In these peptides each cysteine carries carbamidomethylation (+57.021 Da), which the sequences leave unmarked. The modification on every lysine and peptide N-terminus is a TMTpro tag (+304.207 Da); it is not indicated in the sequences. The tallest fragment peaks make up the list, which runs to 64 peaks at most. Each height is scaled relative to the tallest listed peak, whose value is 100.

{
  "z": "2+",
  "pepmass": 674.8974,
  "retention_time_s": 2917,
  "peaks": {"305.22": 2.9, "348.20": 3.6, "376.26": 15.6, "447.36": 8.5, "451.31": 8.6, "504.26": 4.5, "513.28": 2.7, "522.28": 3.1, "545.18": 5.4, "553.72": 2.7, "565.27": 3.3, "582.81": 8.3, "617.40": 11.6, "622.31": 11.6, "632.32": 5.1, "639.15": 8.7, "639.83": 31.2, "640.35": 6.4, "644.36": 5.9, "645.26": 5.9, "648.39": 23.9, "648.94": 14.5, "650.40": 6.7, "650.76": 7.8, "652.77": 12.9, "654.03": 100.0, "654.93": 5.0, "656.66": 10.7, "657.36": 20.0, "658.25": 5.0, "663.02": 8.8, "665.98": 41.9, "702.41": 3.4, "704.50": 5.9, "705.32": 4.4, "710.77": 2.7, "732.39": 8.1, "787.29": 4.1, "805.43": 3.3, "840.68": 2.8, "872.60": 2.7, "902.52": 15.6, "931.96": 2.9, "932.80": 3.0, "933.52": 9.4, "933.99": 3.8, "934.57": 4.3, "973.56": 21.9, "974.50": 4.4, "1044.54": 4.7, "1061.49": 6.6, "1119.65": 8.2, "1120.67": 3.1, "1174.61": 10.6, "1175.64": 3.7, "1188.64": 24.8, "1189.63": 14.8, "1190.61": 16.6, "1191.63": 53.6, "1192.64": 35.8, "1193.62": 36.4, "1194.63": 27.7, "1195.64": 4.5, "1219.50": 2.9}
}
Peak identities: [(732.39, "y6"), (902.52, "y8 +GI"), (973.56, "y9 +A"), (376.26, "b1 +A"), (447.36, "b2 +A"), (504.26, "b3 +G"), (617.40, "b4 +I"), (704.50, "b5 +S"), (805.43, "b6 +T"), (933.52, "b7 +Q"), (1061.49, "b8 +Q"), (1174.61, "b9 +I"), (1044.54, "b8-NH3"), (348.20, "a1"), (665.98, "parent-H2O++"), (974.50, "y9 isotope"), (1175.64, "b9 isotope")]
Candidate peptides:
1. AAGISTQQIR, probability 99%
Mods: only the fixed ones | Bonds covered: 9 of 9 | Residues the ladder does not order: none

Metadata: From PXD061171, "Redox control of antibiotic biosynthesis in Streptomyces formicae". The sample material stems from Streptomyces formicae. Experimental condition: material: whole-cell biomass; medium: SFM agar; time: 5 days growth. The protease used was trypsin. Note that the data were acquired on Orbitrap Eclipse with CID fragmentation. Expect fragment mass errors of up to 0.5 m/z.